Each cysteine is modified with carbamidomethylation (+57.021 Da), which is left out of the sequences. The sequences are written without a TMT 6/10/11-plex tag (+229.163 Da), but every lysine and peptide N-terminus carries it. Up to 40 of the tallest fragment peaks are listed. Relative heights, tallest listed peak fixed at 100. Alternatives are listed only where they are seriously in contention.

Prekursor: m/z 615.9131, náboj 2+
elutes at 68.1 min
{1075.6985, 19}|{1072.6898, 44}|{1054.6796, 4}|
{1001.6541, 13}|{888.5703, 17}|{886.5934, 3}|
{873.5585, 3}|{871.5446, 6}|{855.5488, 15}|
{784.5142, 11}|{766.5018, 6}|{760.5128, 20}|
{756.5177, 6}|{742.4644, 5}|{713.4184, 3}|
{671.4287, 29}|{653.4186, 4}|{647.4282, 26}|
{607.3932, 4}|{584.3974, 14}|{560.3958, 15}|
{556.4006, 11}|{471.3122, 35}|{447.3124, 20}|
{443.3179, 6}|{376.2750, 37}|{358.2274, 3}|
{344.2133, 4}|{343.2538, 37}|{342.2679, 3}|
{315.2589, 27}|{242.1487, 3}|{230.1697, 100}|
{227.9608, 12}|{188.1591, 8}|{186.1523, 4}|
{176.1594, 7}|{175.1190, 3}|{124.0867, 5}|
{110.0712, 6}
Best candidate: LQLSLAK
Probability correct: 99%
Modified residues: only the fixed ones; Molecular formula: C51[13C]8H105N11[15N]2O14; Monoisotopic mass: 1229.8113 Da; Explained intensity: 75%; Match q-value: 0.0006; From protein: DE-cadherin (shg, Q24298); Protein's organism: Drosophila melanogaster; Observed mass: 1229.812 Da; Order taken from the database: none
What each peak is: 230.17 -> intact tag, 242.15 -> int. QL, 315.26 -> a1, 343.25 -> b1, 376.28 -> y1, 443.32 -> a2, 447.31 -> y2, 471.31 -> b2, 556.40 -> a3, 560.40 -> y3, 584.40 -> b3, 607.39 -> parent-17^2+, 647.43 -> y4, 653.42 -> b4-18, 671.43 -> b4, 756.52 -> a5, 760.51 -> y5, 766.50 -> b5-18, 784.51 -> b5, 855.55 -> b6, 871.54 -> y6-17, 888.57 -> y6

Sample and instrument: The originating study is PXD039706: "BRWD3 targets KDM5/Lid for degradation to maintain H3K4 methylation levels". Species: Drosophila melanogaster. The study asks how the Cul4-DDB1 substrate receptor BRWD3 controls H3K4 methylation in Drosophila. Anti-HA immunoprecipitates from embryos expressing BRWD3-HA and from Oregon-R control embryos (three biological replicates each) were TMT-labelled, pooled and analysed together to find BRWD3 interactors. The sample: material: embryos; time: 18-24 h after egg laying; extract: anti-HA immunoprecipitation; mixed conditions: BRWD3-HA IP and Oregon-R control IP, 3 replicates each. Cleavage enzyme: trypsin. Run on Orbitrap Fusion, fragmented with HCD.